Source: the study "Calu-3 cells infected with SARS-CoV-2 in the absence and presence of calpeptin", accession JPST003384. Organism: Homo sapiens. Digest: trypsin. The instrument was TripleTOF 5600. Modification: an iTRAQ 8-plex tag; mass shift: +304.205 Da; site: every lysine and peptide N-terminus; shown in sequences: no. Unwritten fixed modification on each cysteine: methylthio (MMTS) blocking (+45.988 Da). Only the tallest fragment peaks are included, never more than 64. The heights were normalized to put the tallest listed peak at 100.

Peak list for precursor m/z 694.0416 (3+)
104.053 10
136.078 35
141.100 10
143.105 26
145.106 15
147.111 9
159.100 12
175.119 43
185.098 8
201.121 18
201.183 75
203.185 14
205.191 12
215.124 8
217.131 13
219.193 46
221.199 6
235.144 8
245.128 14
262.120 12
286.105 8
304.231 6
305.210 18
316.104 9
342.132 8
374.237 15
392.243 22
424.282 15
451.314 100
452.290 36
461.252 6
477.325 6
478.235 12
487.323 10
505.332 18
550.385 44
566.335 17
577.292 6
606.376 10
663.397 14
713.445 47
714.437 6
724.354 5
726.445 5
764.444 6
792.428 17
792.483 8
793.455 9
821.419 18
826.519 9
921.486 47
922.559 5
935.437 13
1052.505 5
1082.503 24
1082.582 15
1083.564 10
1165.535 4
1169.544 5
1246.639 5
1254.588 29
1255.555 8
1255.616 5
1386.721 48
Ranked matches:
1) SITGEEMSDIYVK | high
Modifications: only the fixed ones; Chemical formula: C77[13C]14H150N20[15N]2O30S; Backbone bonds with an ion: 11 of 12; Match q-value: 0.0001; Precursor neutral mass: 2079.103 Da
Assigned peaks:
y1: 451.314
y3: 713.445
b6: 921.486
y2: 550.385
imm. Y: 136.078
b9: 1254.588
b1: 392.243
b2: 505.332
tag ion: 305.210
b5: 792.428
b4: 663.397
imm. M: 104.053
b2-H2O: 487.323
b3: 606.376
y4: 826.519
a2: 477.325
a5: 764.444
b7: 1052.505